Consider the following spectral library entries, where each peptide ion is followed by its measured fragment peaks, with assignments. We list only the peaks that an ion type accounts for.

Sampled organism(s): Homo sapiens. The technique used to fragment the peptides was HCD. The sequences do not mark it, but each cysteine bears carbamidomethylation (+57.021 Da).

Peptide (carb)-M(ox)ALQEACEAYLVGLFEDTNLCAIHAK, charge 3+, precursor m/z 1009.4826
• mz=120.08 | ab=19 | id=imm F
• mz=129.10 | ab=27 | id=y1-H2O
• mz=136.08 | ab=29 | id=imm Y
• mz=147.11 | ab=13 | id=y1
• mz=191.05 | ab=50 | id=b1
• mz=218.15 | ab=11 | id=y2
• mz=240.10 | ab=12 | id=internal-QE-H2O
• mz=258.11 | ab=14 | id=internal-QE
• mz=262.09 | ab=100 | id=b2
• mz=290.08 | ab=13 | id=internal-CE
• mz=329.15 | ab=13 | id=internal-QEA
• mz=355.21 | ab=26 | id=y3
• mz=361.12 | ab=30 | id=internal-EAC
• mz=375.17 | ab=16 | id=b3
• mz=468.29 | ab=11 | id=y4
• mz=539.33 | ab=13 | id=y5
• mz=632.27 | ab=12 | id=b5
• mz=699.37 | ab=15 | id=y6
• mz=812.45 | ab=14 | id=y7
• mz=1271.61 | ab=21 | id=y11
• mz=1318.12 | ab=13 | id=y23-NH3++
• mz=1418.68 | ab=38 | id=y12
• mz=1588.78 | ab=71 | id=y14
• mz=1589.78 | ab=85 | id=y14 M+1
• mz=1687.85 | ab=31 | id=y15
Confidence: 0.99

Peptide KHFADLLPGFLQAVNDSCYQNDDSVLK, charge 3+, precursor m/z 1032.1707
• mz=302.15 | ab=44 | id=internal-PGF
• mz=446.30 | ab=12 | id=y4
• mz=490.28 | ab=11 | id=b9++
• mz=561.33 | ab=13 | id=y5
• mz=712.38 | ab=15 | id=b6
• mz=790.40 | ab=20 | id=y7
• mz=825.46 | ab=100 | id=b7
• mz=979.55 | ab=16 | id=b9
• mz=1081.53 | ab=19 | id=y9
• mz=1126.61 | ab=48 | id=b10
• mz=1239.68 | ab=18 | id=b11
• mz=1241.57 | ab=16 | id=y10
• mz=1328.58 | ab=35 | id=y11
• mz=1443.62 | ab=14 | id=y12
• mz=1557.65 | ab=41 | id=y13
• mz=1727.75 | ab=16 | id=y15
Confidence: 0.99